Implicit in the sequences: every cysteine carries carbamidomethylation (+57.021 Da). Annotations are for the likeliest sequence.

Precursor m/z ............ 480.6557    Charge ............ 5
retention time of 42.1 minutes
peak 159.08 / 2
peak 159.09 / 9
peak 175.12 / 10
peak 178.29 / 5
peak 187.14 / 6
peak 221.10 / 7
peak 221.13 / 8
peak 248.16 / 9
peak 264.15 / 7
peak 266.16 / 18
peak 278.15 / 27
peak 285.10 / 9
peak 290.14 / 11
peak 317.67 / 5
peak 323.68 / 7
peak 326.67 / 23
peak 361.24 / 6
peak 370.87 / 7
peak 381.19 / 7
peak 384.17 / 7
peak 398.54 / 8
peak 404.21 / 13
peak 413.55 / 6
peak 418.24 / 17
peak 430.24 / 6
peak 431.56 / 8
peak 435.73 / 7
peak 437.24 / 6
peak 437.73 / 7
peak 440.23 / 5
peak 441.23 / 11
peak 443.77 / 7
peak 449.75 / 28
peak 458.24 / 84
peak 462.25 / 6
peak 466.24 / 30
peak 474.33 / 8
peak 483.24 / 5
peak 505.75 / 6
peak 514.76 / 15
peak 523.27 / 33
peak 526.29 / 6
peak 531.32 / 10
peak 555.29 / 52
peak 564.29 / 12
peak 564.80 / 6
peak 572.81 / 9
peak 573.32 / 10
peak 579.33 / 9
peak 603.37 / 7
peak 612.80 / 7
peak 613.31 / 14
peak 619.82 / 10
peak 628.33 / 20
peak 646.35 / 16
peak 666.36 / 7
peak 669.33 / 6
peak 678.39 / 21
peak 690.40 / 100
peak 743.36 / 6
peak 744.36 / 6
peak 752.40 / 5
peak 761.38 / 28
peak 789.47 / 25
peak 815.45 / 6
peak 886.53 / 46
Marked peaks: {"159.09": "Imm-W", "175.12": "y(1)", "266.16": "y(4)(2+)", "290.14": "y(2)", "323.68": "y(5)(2+)", "381.19": "y(6)(2+)", "418.24": "y(3)", "437.73": "y(7)(2+)", "466.24": "y(8)(2+)", "514.76": "y(9)-17(2+)", "523.27": "y(9)(2+)", "531.32": "y(4)", "555.29": "b(9)-18(2+)", "564.29": "y(10)-17(2+)", "572.81": "y(10)(2+)", "619.82": "b(10)-17(2+)", "628.33": "b(10)(2+)", "646.35": "y(5)", "743.36": "y(6)-18", "761.38": "y(6)"}
Call: KFTGIKHEWQVNGLDDIKDR (0.99)
Calculated mass: 2398.2393 Da
Mass error: +1.2 ppm
Bonds covered: 10 of 19
Protein match: Cofilin-2 (Cfl2, P45591)
Position in protein: 127-146
Neutral mass: 2398.242 Da
Order not shown by the fragments: K1-Q10

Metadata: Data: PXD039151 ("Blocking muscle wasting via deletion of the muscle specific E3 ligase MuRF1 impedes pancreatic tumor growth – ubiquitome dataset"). The specimen is from Mus musculus. The sample: material: tibialis anterior muscle (pooled); extract: diGly (K-ε-GG) ubiquitin remnant peptide enrichment. Protein digestion was performed with trypsin. The instrument in this experiment was Orbitrap Fusion Lumos; ions were fragmented by HCD.